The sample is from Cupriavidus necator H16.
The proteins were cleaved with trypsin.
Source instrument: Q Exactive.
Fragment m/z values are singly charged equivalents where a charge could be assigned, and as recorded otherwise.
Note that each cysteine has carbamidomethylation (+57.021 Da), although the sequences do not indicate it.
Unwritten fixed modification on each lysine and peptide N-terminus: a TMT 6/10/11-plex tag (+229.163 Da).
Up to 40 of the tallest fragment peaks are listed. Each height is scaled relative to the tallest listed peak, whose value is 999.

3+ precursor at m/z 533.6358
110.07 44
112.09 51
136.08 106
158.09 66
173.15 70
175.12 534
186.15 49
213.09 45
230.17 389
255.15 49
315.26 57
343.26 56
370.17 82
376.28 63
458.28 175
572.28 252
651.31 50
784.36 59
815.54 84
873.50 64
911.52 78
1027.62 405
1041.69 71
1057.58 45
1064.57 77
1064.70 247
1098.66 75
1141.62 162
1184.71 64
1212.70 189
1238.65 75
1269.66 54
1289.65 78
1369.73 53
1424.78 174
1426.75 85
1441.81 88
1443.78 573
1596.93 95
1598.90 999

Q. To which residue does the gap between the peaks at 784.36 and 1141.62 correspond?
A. The interval measures 357.26 and matches lysine (K) with a TMT 6/10/11-plex tag, residue mass 357.26.

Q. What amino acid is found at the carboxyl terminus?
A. R (arginine).

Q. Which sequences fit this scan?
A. IDKPDANPDR
Est. probability: 0.99

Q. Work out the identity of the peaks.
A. 112.09 imm(R-NH3), 158.09 y_1-NH3, 175.12 y_1, 213.09 PD internal, 230.17 whole tag, 315.26 a_1, 343.26 b_1, 370.17 y_3-NH3, 458.28 b_2, 572.28 y_5, 784.36 y_7, 815.54 b_3, 1027.62 b_5, 1098.66 b_6, 1141.62 y_8, 1184.71 a_7, 1212.70 b_7, 1424.78 b_9, 1598.90 p